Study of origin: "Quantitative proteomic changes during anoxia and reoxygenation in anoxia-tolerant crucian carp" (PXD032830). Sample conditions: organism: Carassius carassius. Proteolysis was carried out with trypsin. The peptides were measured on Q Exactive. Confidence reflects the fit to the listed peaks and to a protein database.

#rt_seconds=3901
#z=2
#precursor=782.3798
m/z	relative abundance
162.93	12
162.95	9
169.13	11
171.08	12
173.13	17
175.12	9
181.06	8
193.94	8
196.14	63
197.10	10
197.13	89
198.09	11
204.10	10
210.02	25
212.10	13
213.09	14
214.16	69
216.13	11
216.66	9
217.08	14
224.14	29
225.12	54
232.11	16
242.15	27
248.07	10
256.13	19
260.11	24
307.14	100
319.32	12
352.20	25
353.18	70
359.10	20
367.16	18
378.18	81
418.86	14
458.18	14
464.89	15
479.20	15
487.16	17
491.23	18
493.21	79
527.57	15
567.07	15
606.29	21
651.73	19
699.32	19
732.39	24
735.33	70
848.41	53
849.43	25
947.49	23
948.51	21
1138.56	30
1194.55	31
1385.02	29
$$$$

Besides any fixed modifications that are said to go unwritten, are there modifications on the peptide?
Yes, the peptide is modified: carbamidomethylation on C5 and carbamidomethylation on C12.

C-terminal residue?
The residue is lysine (K).

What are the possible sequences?
QLQSC[Carbamidomethyl]VLEIDAC[Carbamidomethyl]K
Confidence: secure

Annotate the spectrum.
a2 214.16
b2-H2O 224.14
b2-NH3 225.12
internal C[Carbamidomethyl]V-CO 232.11
b2 242.15
internal SC[Carbamidomethyl] 248.07
internal C[Carbamidomethyl]V 260.11
y2 307.14
b3-H2O 352.20
b3-NH3 353.18
y3 378.18
y4 493.21
y5 606.29
b6-NH3 699.32
y6 735.33
y7 848.41
y8 947.49
y10 1194.55